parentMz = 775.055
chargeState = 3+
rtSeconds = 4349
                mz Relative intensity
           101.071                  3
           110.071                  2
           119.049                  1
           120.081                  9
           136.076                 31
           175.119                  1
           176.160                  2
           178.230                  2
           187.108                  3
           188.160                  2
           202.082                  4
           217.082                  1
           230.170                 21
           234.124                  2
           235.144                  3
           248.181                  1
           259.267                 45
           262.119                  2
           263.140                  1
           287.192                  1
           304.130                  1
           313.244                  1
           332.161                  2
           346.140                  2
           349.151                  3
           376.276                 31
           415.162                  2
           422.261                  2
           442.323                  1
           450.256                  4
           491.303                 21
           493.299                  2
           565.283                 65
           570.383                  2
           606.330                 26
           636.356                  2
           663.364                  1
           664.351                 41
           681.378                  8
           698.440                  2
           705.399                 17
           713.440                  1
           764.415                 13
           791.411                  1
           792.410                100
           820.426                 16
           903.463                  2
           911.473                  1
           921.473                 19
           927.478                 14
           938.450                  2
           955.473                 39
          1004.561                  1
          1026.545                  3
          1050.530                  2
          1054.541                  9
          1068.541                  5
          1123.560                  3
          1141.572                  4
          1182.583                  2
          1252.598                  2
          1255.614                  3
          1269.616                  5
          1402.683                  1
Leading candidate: (tmt)-GYDVQYVSNFTDVDDK(tmt) - 0.99
Mods: a TMT 6/10/11-plex tag on the N-terminus and a TMT 6/10/11-plex tag on K16 | Explained intensity: 86% | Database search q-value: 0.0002 | Observed mass: 2322.143 Da | Order taken from the database: none
Ion assignments: imm Q 101.071, imm F 120.081, imm Y 136.076, VS internal 187.108, SN internal 202.082, TD internal 217.082, intact tag 230.170, NF-CO internal 234.124, YV-CO internal 235.144, NF internal 262.119, YV internal 263.140, b1 287.192, SNF internal 349.151, y1 376.276, a2 422.261, b2 450.256, y2 491.303, b3 565.283, y3 606.330, a4 636.356, b4 664.351, y4 705.399, a5 764.415, b5 792.410, y5 820.426, y6-H2O 903.463, y6 921.473, a6 927.478, b6-NH3 938.450, b6 955.473, a7 1026.545, y7-H2O 1050.530, b7 1054.541, y7 1068.541, b8-H2O 1123.560, b8 1141.572, y8 1182.583, y9-NH3 1252.598, b9 1255.614, y9 1269.616, b10 1402.683

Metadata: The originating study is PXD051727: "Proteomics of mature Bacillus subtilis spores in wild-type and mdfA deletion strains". The sample was obtained from Bacillus subtilis PY79. Experimental condition: strain: PY79; material: mature spores; extract: high pH reversed-phase peptide fraction; fraction: 2. Proteolysis: trypsin. Instrument: Orbitrap Fusion.